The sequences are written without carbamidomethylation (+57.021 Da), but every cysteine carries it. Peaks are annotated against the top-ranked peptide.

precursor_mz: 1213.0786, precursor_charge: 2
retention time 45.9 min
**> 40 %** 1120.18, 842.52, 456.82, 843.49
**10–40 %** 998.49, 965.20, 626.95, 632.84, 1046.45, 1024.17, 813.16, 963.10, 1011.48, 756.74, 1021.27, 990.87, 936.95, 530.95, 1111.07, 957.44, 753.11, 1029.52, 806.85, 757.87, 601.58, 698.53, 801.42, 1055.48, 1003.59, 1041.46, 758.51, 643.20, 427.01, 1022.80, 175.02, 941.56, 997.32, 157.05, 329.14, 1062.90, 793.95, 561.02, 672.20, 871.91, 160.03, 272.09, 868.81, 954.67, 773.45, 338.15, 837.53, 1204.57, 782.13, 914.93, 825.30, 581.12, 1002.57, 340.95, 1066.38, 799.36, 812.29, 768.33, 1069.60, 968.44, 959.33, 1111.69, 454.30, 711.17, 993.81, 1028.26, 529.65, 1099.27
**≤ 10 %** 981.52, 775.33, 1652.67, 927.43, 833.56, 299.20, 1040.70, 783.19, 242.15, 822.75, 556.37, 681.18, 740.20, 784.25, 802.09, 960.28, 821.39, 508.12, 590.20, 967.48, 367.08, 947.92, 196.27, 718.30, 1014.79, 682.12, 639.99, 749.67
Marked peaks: 175.02 is y1 | 272.09 is y2 | 329.14 is y3 | 842.52 is y8 | 957.44 is y9 | 806.85 is y17++ | 998.49 is y21++ | 1055.48 is y22++ | 1120.18 is y23++ | 643.20 is b6 | 813.16 is b8 | 157.05 is y1-H2O | 941.56 is b10 or y20++ | 843.49 is y8 13C
Possible peptides:
* ADENNVAVAGAEGAAQDATQGRGPR 90%
Modified residues: none; Elemental formula: C96H157N35O39; Observed mass: 2424.143 Da; Stretches of unproven order: A1-D2, N5-V6, A7-V8, A9-Q16, A18-R22

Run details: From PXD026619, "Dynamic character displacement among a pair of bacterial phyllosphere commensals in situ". Species in the dataset: Rhizobium sp. Leaf68 and Sphingomonas sp. Leaf257. Two leaf commensal bacteria, Sphingomonas Leaf257 and Rhizobium Leaf68, were recovered from Arabidopsis phyllosphere after mono- or co-colonization and their proteomes compared. Growth on agar served as a reference to in planta conditions. The aim was to test whether co-occurrence shifts proteome allocation. Proteins were cut into peptides with trypsin. MS/MS on Orbitrap Fusion, fragmentation by HCD. Expect fragment mass errors of up to 0.5 m/z.